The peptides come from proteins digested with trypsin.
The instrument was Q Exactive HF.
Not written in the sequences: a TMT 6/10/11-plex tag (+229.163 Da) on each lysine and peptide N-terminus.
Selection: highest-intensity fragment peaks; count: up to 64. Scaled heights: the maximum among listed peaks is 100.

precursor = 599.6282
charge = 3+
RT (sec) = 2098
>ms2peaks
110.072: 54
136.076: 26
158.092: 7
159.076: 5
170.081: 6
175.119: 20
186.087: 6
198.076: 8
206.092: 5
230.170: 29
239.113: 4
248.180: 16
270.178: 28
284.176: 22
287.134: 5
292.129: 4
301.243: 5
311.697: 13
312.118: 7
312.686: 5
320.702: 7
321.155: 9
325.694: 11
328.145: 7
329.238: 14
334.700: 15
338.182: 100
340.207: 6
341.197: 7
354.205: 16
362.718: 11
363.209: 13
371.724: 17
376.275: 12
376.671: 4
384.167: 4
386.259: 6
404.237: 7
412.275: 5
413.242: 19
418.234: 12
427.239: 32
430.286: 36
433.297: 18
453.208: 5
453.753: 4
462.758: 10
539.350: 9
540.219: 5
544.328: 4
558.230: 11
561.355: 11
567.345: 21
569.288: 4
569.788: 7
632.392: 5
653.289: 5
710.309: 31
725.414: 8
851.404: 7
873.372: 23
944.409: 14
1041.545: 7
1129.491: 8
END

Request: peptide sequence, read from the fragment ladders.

The precursor ion at m/z 599.6282 carries charge 3+, so its neutral mass is 1795.863 Da.

In the y series, reading runs from the C-terminus and begins at water plus a proton (19.018):
y1 175.119: +156.101 = R
y2 338.182: +163.063 = Y
y3 453.208: +115.026 = D
y5 653.289: +200.081 = a gap, perhaps A + E, or C + P
y6 710.309: +57.020 = G
y7 873.372: +163.063 = Y
y8 944.409: +71.037 = A
y10 1129.491: +185.082 = a gap, perhaps A + N, or G + Q
From the last y ion to the whole peptide (MH+): 667.38 = a gap, left open

We read the b series from the N-terminus, starting from a proton (1.007):
b1 329.238: +328.231 = V with the terminal +229.16
b2 430.286: +101.048 = T
b3 567.345: +137.059 = H
b5 725.414: +158.069 = a gap, perhaps A + S, or G + T

From b 567.345, y 1129.491 and the neutral mass: 101.04 = T
From b 725.414, y 1129.491 and the neutral mass: 57.03 = G
From b 725.414, y 944.409 and the neutral mass: 128.05 = Q

So far the sequence reads VTHTGQAYG[200.081 Da]DYR, with masses in place of the unread parts.

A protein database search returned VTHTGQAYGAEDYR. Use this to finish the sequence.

- AE: calculated 200.080, observed 200.081
Peptide mass: 1795.869 Da (calculated).

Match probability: 99%
Peak identities: {"y2": 338.18, "imm. H": 110.07, "b2": 430.29, "b6(2+)": 427.24, "y6": 710.31, "intact tag": 230.17, "imm. Y": 136.08, "y7": 873.37, "b3(2+)": 284.18, "b3": 567.35, "y1": 175.12, "b5-18(2+)": 354.21, "b4(2+)": 334.70, "y8": 944.41, "b1": 329.24, "b5(2+)": 363.21, "b6-18(2+)": 418.23, "b4-18(2+)": 325.69, "b7(2+)": 462.76, "y2-17": 321.16, "a3": 539.35, "y10": 1129.49, "b5": 725.41, "y1-17": 158.09, "internal GQ": 186.09, "b2-18": 412.28, "y3": 453.21, "a1": 301.24, "internal TG": 159.08, "y5": 653.29, "internal TGQ": 287.13, "b7-18(2+)": 453.75, "internal AYG": 292.13, "internal TH": 239.11}